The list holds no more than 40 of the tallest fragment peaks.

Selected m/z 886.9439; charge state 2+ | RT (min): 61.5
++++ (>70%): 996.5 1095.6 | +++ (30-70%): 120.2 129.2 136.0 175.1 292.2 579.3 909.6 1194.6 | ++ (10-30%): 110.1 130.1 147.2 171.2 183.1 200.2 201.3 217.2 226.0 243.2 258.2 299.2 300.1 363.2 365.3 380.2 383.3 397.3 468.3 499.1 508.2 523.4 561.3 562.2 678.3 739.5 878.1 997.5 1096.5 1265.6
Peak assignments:
y1 175.1
y4 523.4
y6 739.5
y8 909.6
y9 996.5
y10 1095.6
y11 1194.6
y12 1265.6
b2 217.2
b3 380.2
b4 508.2
b5 579.3
b6 678.3
b5-H2O 561.3
precursor-H2O 2+ 878.1
Imm-Y 136.0
y9 13C 997.5
y10 13C 1096.5
Peptide call: TDYQAVVSGISEGYKR (firm, 99%)
PTMs: none | Formula: C77H121N21O27 | Theoretical neutral mass: 1771.8741 Da | Error: -0.5 ppm | Intensity explained: 58% | Stretches of unproven order: T1-D2, G9-I10, S11-E12, G13-K15

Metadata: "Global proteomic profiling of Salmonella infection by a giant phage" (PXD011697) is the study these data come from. Derived from Salmonella phage SPN3US. Conditions of this sample: material: cells; medium: M9CA medium with glucose. Peptides were produced with trypsin as the protease. MS instrument: Orbitrap Fusion Lumos. Fragment masses are of low resolution, good to about 0.5 m/z.